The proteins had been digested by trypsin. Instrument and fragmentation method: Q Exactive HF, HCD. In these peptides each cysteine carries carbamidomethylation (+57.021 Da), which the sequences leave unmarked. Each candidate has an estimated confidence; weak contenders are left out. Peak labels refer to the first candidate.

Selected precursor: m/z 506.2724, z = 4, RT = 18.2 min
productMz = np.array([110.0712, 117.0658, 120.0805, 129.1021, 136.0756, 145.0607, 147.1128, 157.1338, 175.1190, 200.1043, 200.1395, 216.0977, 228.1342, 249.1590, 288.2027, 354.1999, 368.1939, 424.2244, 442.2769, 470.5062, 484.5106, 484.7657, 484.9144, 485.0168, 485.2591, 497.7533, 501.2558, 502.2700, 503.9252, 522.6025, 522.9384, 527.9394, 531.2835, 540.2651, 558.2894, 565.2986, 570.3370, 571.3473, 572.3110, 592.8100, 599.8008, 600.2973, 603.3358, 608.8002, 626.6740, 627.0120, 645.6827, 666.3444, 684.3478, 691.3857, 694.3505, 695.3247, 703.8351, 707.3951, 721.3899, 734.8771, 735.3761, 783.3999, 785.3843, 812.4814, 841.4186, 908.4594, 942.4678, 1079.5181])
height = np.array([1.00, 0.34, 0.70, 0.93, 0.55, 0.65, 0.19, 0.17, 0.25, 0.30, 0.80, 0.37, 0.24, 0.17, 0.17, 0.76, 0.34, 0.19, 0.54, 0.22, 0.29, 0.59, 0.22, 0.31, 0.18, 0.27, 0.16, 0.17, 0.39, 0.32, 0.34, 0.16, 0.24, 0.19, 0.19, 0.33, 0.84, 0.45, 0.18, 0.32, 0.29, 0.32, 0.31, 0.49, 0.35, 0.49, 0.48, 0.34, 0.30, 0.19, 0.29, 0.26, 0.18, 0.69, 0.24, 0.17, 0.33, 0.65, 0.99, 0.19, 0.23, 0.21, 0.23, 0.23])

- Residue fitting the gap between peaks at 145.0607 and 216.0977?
  Gap 71.0370: alanine (A), residue mass 71.0371.

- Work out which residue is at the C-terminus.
  Arginine, i.e. R.

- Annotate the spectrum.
  175.1190 is y1 +R, 288.2027 is y2 +L, 442.2769 is y4 +PG, 570.3370 is y6 +GA, 707.3951 is y7 +H, 354.1999 is y7^2+, 592.8100 is y11^2+, 666.3444 is y12^2+ +F, 734.8771 is y13^2+ +H, 783.3999 is y14^2+ +P, 522.6025 is y14^3+, 565.2986 is y15^3+ +K, 626.6740 is y17^3+ +AL, 645.6827 is y18^3+ +G, 484.5106 is y18^4+, 145.0607 is b2 +SG, 216.0977 is b3 +A, 691.3857 is b7, 501.2558 is b9^2+ +FY, 558.2894 is b10^2+ +N, 608.8002 is b11^2+ +T, 484.9144 is b13^3+ +VH, 503.9252 is b14^3+ +G, 502.2700 is y10-H2O^2+, 599.8008 is b11-H2O^2+, 600.2973 is b11-NH3^2+, 117.0658 is a2, 110.0712 is imm(H), 120.0805 is imm(F), 136.0756 is imm(Y), 484.7657 is y18^4+ isotope, 485.0168 is y18^4+ 2nd isotope, 522.9384 is y14^3+ isotope, 627.0120 is y17^3+ isotope

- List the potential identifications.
  SGALKPHFYNTVHGAPGLR
Est. probability: 99%